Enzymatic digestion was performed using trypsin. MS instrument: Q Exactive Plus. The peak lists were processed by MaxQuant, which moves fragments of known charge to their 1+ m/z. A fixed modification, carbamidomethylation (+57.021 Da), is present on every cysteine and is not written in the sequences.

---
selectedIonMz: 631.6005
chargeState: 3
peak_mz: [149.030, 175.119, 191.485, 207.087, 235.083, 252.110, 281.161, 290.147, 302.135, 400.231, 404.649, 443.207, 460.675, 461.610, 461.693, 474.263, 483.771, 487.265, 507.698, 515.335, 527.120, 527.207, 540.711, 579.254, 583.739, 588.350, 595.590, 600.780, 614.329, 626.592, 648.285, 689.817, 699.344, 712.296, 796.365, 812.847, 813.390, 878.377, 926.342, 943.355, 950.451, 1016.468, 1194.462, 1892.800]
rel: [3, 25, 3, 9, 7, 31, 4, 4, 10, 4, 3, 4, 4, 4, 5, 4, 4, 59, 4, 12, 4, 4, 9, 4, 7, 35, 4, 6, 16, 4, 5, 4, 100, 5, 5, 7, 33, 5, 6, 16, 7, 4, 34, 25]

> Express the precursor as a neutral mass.
1891.780 Da, found by subtracting 1.00728 from the m/z and multiplying the difference by 3.

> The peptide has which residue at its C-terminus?
The residue is arginine (R).

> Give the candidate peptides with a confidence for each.
HNQSMGGACHNPDSPQR, probability 99%

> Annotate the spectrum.
175.119 y1, 235.083 b2-17, 252.110 b2, 400.231 y3, 487.265 y4, 540.711 b10^2, 648.285 y12^2, 699.344 y6, 712.296 b7, 796.365 y7-17, 812.847 y15-17^2, 813.390 y7, 878.377 y16^2, 926.342 b9-17, 943.355 b9, 950.451 y8, 1194.462 b11, 1892.800 precursor

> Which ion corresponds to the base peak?
The ion y6 gives the peak at m/z 699.344; it corresponds to the last 6 residues (PDSPQR), charge 1+.